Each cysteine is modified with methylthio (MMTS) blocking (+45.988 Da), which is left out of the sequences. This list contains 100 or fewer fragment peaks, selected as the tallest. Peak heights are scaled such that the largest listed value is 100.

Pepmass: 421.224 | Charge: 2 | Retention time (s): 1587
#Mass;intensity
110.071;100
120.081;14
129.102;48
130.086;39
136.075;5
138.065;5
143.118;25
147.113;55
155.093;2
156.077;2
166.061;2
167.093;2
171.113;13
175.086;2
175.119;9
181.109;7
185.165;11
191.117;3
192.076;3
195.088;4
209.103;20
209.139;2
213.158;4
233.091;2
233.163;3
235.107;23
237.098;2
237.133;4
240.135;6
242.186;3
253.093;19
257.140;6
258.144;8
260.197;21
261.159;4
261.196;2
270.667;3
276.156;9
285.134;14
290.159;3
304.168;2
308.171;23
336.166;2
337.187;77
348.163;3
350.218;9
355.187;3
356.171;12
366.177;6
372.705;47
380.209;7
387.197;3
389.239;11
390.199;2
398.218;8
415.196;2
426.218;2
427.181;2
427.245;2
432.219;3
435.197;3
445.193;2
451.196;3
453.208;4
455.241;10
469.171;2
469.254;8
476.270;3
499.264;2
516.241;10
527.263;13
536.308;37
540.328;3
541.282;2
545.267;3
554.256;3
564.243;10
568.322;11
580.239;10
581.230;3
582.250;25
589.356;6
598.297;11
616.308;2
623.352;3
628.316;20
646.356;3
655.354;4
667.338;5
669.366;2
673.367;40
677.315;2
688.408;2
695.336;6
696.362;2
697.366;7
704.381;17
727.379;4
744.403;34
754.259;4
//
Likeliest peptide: HDLSELK [0.99]
Modifications: none | Bonds covered: 6 of 6 | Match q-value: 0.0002 | Source protein: Golgin B1 (Golgb1, G3V6A8) | Residues: 3117-3123 | Protein's organism: Rattus norvegicus | Neutral mass: 840.433 Da
Matched peaks: 147.113 (y1); 260.197 (y2); 389.239 (y3); 476.270 (y4); 589.356 (y5); 704.381 (y6); 253.093 (b2); 366.177 (b3); 453.208 (b4); 582.250 (b5); 695.336 (b6); 129.102 (y1-H2O); 130.086 (y1-NH3); 242.186 (y2-H2O); 348.163 (b3-H2O); 435.197 (b4-H2O); 564.243 (b5-H2O); 554.256 (a5); 667.338 (a6); 445.193 (DLSE internal); 110.071 (H immonium)

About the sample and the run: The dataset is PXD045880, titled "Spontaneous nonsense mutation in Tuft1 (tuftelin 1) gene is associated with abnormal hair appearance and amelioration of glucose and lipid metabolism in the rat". This one is from Rattus norvegicus. The protease used was trypsin. Setup: Orbitrap Exploris 480, HCD.